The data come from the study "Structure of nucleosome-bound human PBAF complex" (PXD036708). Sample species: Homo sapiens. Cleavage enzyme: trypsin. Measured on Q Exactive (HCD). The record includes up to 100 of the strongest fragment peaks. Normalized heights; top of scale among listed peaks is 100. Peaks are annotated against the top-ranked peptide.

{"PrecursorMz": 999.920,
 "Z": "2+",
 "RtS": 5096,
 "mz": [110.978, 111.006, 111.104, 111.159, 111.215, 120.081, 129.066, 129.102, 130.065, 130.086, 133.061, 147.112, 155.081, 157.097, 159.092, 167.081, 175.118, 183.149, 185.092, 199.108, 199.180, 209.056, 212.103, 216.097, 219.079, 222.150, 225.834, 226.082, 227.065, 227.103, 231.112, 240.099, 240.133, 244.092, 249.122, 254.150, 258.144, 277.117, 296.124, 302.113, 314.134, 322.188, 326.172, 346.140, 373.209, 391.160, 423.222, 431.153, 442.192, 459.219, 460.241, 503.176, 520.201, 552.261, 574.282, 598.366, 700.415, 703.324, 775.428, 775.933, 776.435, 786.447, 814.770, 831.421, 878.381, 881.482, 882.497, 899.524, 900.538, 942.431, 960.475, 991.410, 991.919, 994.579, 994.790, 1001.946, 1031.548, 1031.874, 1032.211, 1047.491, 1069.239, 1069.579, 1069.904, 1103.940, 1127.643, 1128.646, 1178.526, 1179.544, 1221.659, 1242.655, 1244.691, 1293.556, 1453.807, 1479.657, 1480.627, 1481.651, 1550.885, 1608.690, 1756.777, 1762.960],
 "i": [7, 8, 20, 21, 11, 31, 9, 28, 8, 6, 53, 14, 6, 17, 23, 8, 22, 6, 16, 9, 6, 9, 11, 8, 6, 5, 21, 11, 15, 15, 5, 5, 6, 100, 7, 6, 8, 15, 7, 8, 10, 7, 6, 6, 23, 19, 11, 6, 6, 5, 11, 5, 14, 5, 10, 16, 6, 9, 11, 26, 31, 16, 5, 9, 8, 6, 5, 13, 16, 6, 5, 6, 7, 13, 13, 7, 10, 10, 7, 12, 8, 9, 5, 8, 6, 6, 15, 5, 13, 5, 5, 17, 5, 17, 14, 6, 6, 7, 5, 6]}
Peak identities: y1+ 147.112; y3+ 373.209; y4+ 460.241; y5+ 574.282; y6+ 703.324; y7+ 831.421; y8+ 960.475; y9+ 1047.491; y10+ 1178.526; y11+ 1293.556; y12+ 1479.657; y13+ 1608.690; y14++ 878.381; b2+ 244.092; b3+ 391.160; b4+ 520.201; y1-H2O+ 129.102; y1-NH3+ 130.086; y2-H2O+ 258.144; b2-H2O+ 226.082; b2-NH3+ 227.065; b4-NH3+ 503.176; a2+ 216.097; parent-NH3++ 991.410; internal SPE-H2O 296.124; internal SPE 314.134; internal EWD 431.153; internal KENS 459.219; F immonium 120.081; W immonium 159.092; parent-NH3++ isotope 991.919
Possible sequences:
  DQFEWDMSEKENSPEK - secure, 99%
PTMs: none
Formula: C85H123N21O33S
Theoretical neutral mass: 1997.8313 Da
Explained intensity: 39%
Protein's organism: Homo sapiens
Residues the ladder does not order: D1-Q2, P14-E15